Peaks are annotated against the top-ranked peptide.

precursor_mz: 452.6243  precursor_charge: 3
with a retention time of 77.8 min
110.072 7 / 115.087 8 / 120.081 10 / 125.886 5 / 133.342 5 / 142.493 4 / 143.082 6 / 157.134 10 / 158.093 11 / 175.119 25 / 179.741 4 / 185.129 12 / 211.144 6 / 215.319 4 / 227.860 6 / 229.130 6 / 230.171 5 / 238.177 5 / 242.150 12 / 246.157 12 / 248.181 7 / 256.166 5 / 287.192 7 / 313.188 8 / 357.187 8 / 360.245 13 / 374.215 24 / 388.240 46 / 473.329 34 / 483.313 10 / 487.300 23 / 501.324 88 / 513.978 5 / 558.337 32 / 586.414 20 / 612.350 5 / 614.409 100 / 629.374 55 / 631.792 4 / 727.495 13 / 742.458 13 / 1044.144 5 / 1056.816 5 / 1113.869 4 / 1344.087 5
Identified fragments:
175.12	y1 +R
246.16	y2 +A
374.22	y3 +Q
487.30	y4 +L
558.34	y5 +A
629.37	y6 +A
742.46	y7 +I
287.19	b1 +[TMT6plex]-G
388.24	b2 +T
501.32	b3 +L
614.41	b4 +L
727.50	b5 +I
158.09	y1-NH3
229.13	y2-NH3
357.19	y3-NH3
612.35	y6-NH3
483.31	b3-H2O
360.25	a2
473.33	a3
586.41	a4
115.09	AA-CO internal
143.08	AA internal
157.13	IA-CO internal
185.13	IA internal
242.15	LQ internal
256.17	IAA internal
313.19	ALQ internal
230.17	whole tag
Candidates:
1. [TMT6plex]-GTLLIAALQAR (99%)
Chemical formula: C58[13C]4H111N16[15N]O16
Bond coverage: 10 of 10
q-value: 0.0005
From protein: Dolichyl-diphosphooligosaccharide--protein glycosyltransferase 48 kDa subunit (Ost48, Q24319)
Position in protein: 223-233
Species: Drosophila melanogaster
Order not shown by the fragments: none

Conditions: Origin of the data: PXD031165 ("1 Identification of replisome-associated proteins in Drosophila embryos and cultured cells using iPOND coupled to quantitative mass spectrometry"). Sample organism: Drosophila melanogaster. Recorded for this sample: extract: iPOND streptavidin pull-down of EdU-labelled nascent chromatin; multiplexed conditions: EdU pulse and thymidine chase replicates. The protease here was trypsin. Fragmentation method: HCD.